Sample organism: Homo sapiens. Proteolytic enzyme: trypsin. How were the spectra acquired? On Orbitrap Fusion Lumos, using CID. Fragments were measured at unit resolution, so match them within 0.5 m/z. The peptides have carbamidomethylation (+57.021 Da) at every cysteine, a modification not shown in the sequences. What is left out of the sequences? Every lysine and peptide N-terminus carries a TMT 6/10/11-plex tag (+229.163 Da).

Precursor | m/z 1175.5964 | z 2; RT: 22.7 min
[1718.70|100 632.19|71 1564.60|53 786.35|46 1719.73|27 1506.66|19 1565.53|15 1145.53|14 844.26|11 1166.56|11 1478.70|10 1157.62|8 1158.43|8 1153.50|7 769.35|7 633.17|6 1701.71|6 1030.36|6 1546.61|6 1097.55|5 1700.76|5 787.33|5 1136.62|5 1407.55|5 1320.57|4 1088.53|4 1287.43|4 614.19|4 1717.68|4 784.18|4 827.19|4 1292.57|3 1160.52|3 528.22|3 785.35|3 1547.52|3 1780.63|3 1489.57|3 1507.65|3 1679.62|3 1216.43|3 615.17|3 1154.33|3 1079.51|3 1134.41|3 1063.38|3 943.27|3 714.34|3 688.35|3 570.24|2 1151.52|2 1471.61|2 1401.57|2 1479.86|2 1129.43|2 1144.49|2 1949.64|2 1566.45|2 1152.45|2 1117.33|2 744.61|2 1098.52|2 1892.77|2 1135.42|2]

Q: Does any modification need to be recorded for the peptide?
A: No reportable modification.

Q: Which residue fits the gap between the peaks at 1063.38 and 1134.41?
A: The difference is 71.03, which corresponds to alanine (A), residue mass 71.04.

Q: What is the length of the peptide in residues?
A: A total of 20 residues.

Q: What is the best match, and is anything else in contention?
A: ALRTDYNASVSVPDSSGPER
How sure: 99%
Runners-up: none found

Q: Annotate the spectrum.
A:
mz,ion
1718.70,b14
632.19,y6
1564.60,y15
786.35,b5
1719.73,b14 isotope
1506.66,b12
1565.53,y15 isotope
844.26,y8
1166.56,precursor-H2O 2+
1478.70,a12
769.35,b5-NH3
633.17,y6 isotope
1030.36,y10
1546.61,y15-H2O
1700.76,b14-H2O
787.33,b5 isotope
1407.55,b11
1320.57,b10
1287.43,y13
614.19,y6-H2O
827.19,y8-NH3
1292.57,a10
528.22,y5-NH3
1780.63,y17
1507.65,b12 isotope
1679.62,y16
1216.43,y12
1134.41,b8
1063.38,b7
943.27,y9
570.24,b3
1401.57,y14
1129.43,y11
1892.77,b16
1135.42,b8 isotope

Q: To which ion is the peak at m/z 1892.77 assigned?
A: The peak at m/z 1892.77 comes from b16, that is, the first 16 residues (ALRTDYNASVSVPDSS), charge 1+.

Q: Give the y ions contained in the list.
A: y6, y8, y9, y10, y11, y12, y13, y14, y15, y16 and y17.